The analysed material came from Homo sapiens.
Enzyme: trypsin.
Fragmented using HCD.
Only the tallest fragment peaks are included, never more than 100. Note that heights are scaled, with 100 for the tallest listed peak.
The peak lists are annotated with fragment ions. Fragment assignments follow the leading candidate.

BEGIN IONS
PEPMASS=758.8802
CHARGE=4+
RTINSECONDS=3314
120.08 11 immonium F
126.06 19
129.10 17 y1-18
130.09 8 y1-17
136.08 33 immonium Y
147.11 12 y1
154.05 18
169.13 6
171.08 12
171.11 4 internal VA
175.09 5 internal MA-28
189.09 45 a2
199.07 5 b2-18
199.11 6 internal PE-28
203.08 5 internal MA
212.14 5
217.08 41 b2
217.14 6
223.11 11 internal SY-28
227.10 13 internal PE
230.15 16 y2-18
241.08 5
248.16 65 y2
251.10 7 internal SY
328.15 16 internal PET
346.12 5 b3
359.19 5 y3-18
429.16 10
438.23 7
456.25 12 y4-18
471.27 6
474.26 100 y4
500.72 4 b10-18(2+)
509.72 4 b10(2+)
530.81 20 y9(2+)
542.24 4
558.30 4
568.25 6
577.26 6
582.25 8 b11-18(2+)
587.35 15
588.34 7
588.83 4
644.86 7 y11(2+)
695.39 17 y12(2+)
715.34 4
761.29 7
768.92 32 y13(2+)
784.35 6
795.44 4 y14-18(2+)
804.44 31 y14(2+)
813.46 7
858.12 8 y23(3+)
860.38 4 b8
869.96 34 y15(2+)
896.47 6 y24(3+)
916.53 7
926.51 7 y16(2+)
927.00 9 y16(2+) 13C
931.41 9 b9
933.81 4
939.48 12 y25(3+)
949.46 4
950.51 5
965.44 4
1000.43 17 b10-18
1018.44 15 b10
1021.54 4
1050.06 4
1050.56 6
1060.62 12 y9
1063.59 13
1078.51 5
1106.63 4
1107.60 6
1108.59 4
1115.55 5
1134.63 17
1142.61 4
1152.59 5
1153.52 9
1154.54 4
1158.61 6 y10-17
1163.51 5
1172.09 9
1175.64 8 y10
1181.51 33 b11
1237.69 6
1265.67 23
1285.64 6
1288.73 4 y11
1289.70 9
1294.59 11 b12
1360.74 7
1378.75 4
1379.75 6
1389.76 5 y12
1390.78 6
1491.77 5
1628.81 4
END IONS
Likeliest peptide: SEEDSGRVASYIMAFTLDGRFLLPETK
Chance of being right: 0.99
Elemental formula: C134H210N34O44S
Calculated mass: 3031.4961 Da
Explained intensity: 68%
Bonds covered: 17 of 26
Precursor neutral mass: 3031.492 Da